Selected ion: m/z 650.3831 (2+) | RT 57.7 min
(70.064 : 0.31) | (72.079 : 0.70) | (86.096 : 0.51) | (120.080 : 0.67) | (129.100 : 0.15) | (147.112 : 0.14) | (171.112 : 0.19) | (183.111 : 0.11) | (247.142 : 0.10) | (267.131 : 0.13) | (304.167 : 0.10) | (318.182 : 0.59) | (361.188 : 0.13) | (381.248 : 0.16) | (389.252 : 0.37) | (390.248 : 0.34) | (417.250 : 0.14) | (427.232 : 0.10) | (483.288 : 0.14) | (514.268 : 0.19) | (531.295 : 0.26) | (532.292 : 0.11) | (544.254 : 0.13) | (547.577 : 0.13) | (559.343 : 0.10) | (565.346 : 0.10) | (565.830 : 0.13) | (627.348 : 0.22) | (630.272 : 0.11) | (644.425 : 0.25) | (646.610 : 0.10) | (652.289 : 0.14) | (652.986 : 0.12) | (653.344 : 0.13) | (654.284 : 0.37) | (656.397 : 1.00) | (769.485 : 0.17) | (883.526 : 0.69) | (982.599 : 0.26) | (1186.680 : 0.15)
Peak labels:
147.112	y1
559.343	y5
656.397	y6
769.485	y7
883.526	y8
982.599	y9
565.346	y10^2
1186.680	y11
171.112	b2
318.182	b3
417.250	b4
531.295	b5
483.288	y9-17^2
514.268	b5-17
627.348	b6-17
304.167	int. GFV
361.188	int. FVN
381.248	int. IPAV
70.064	immonium P
72.079	immonium V
86.096	immonium L/I
120.080	immonium F
Putative peptide: IGFVNIPAVLEK, confident, 99%
Modified residues: none | Molecular formula: C62H102N14O16 | Theoretical neutral mass: 1298.7598 Da | Matched intensity: 70% | Bond coverage: 8 of 11 | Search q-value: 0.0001 | Protein match: Outer membrane chaperone Skp (OmpH) (MEALZ_3125, G4T348) | Organism: Methylotuvimicrobium alcaliphilum | Order taken from the database: A8-E11

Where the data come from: Species: Methylotuvimicrobium alcaliphilum 20Z. Digestion: trypsin. The instrument was 6550 iFunnel Q-TOF LC/MS.